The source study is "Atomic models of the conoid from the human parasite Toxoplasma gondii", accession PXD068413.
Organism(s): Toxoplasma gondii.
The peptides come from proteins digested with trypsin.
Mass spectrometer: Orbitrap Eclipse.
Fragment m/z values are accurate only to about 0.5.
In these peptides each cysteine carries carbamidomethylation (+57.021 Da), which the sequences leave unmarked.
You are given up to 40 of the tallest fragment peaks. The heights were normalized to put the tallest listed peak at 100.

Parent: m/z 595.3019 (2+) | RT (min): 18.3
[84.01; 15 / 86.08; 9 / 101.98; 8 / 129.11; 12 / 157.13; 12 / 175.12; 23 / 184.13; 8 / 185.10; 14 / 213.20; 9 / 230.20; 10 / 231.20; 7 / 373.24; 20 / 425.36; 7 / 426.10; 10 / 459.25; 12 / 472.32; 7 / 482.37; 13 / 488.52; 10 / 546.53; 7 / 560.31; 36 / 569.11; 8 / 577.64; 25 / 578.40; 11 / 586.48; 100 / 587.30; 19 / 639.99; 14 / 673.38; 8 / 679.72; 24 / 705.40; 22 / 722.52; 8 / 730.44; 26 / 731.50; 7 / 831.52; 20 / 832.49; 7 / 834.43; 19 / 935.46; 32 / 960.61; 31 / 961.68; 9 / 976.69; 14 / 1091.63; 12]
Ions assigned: 175.12 y1 +R, 459.25 y3 +HF, 560.31 y4 +T, 673.38 y5 +I, 730.44 y6 +G, 831.52 y7 +T, 960.61 y8 +E, 230.20 b2 +QT, 157.13 y1-H2O, 213.20 b2-NH3, 586.48 p-H2O(2+), 86.08 immonium L/I, 832.49 y7 M+1, 961.68 y8 M+1
Putative peptide: QTETGITHFR
Assignment confidence: 0.99
Could also be: none in contention
PTMs: none
Elemental formula: C51H80N16O17
Calculated monoisotopic mass: 1188.5887 Da
Precursor mass error: +0.4 ppm
Bond coverage: 7 of 9
Organism: Toxoplasma gondii
Neutral mass: 1188.589 Da
Residues the ladder does not order: Q1-T2, H8-F9